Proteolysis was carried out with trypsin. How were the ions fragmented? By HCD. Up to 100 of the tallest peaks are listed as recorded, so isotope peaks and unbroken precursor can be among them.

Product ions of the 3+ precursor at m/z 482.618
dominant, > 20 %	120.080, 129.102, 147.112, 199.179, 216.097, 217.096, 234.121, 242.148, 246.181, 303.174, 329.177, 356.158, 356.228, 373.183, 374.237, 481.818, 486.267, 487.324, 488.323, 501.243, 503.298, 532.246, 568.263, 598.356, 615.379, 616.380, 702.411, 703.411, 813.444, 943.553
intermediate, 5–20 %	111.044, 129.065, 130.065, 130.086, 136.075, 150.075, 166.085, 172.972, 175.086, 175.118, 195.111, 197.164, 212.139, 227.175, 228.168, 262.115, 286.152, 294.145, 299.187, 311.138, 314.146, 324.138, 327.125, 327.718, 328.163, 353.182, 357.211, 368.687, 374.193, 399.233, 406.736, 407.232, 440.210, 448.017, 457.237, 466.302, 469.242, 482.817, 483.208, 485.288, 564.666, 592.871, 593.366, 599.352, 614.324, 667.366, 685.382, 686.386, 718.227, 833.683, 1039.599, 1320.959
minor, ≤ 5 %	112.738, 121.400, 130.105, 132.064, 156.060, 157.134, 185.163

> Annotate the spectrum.
487.32 (y4), 702.41 (y6), 129.10 (y1-H2O), 120.08 (immonium F), 234.12 (a2), 373.18 (b3-NH3), 242.15 (internal LQ), 813.44 (y7-NH3), 486.27 (b4-NH3), 147.11 (y1), 246.18 (y2), 598.36 (y5-NH3), 503.30 (b4), 615.38 (y5), 374.24 (y3), 703.41 (y6 13C), 356.23 (y3-H2O), 199.18 (internal LL-CO), 943.55 (y8), 216.10 (internal QS), 406.74 (y7-H2O++), 407.23 (b7-H2O++), 599.35 (b5-NH3), 357.21 (y3-NH3), 685.38 (y6-NH3), 1039.60 (y9-NH3), 130.09 (y1-NH3), 686.39 (y6-NH3 13C), 592.87 (y10++), 457.24 (internal LQSQ), 227.18 (internal LL), 262.12 (b2), 485.29 (b4-H2O), 228.17 (y2-H2O), 130.11 (y1-H2O 13C)

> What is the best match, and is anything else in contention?
NFKLLQSQLQVK
Estimated confidence: almost certain

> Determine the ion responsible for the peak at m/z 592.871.
The annotation at m/z 592.871 is y10++, which stands for the last 10 residues (KLLQSQLQVK), charge 2+.

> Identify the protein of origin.
Splicing factor 45 (RBM17, Q96I25), residues 22 to 33.

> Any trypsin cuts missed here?
1 left uncut: after K3.